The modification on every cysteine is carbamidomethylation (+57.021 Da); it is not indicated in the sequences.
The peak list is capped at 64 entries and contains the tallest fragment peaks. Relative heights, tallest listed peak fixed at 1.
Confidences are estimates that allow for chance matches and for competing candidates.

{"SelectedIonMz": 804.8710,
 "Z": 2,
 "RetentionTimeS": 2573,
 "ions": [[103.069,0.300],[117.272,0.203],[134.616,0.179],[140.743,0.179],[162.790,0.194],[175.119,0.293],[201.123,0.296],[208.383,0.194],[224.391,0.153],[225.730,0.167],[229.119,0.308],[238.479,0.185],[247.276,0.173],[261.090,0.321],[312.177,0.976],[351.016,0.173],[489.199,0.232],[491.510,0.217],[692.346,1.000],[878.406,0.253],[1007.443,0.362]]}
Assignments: y(1) +R at 175.119, y(2) +H at 312.177, y(6) at 692.346, y(8) +GE at 878.406, y(9) +E at 1007.443, b(2) +DI at 229.119, b(4) +ME at 489.199, a(2) at 201.123, ME internal at 261.090
Assignment: DIMEIEGEPAPDHR - 99%
Elemental formula: C67H105N19O25S; Monoisotopic mass: 1607.7250 Da; Mass error: +1.5 ppm; Matched intensity: 64%; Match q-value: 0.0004; Source protein: Microtubule-actin cross-linking factor 1, isoforms 1/2/3/4/5 (MACF1, Q9UPN3); Species: Homo sapiens; Observed mass: 1607.727 Da; Order not fixed by the main ion series: D1-I2, M3-E4, G7-E8, P9-D12

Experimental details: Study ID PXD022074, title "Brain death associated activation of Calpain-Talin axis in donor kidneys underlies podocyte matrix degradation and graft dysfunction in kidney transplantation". The sample was obtained from Homo sapiens. Sample details: run type: fraction series; material: kidney cortex biopsy, pooled; fraction: gel slice 01. The enzyme used for digestion was trypsin. Instrument | Q Exactive HF.